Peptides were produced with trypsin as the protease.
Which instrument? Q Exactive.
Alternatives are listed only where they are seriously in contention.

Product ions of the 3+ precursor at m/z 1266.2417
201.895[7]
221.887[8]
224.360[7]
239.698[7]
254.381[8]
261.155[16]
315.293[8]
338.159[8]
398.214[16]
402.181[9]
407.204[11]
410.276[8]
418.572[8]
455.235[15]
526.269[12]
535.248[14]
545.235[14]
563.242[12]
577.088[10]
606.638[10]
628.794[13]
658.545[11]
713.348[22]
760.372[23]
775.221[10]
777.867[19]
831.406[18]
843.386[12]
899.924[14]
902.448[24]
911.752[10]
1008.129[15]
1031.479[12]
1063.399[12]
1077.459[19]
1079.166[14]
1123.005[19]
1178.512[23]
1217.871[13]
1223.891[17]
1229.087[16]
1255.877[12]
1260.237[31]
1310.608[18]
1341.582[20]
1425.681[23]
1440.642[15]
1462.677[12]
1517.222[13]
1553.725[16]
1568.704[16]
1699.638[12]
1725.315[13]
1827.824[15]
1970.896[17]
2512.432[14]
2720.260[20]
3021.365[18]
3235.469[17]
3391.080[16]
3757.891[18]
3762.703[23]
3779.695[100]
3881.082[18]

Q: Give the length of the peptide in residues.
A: The peptide is 35 residues long.

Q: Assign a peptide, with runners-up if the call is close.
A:
- EGYNVVDHYTYVLASDGDLMEGISHEAASFAGHNK (confidence 0.99)

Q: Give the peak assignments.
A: 1260.24 [precursor-H2O^3+], 902.45 [y9], 760.37 [y7], 1425.68 [y14], 1178.51 [b10], 713.35 [y14^2+], 2720.26 [y26], 1341.58 [b11], 1077.46 [b9], 777.87 [y15^2+], 831.41 [y8], 1970.90 [y19], 1553.73 [b13], 398.21 [y3], 261.16 [y2], 455.24 [y4], 1440.64 [b12], 899.92 [y17^2+], 545.24 [b5-H2O], 535.25 [a5], 526.27 [y5], 563.24 [b5], 1031.48 [y10], 843.39 [y16^2+], 407.20 [y8-H2O^2+]

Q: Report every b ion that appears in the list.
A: b5, b9, b10, b11, b12 and b13.

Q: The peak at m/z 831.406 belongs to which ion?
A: The ion at m/z 831.406 is y8, corresponding to the last 8 residues (ASFAGHNK), charge 1+.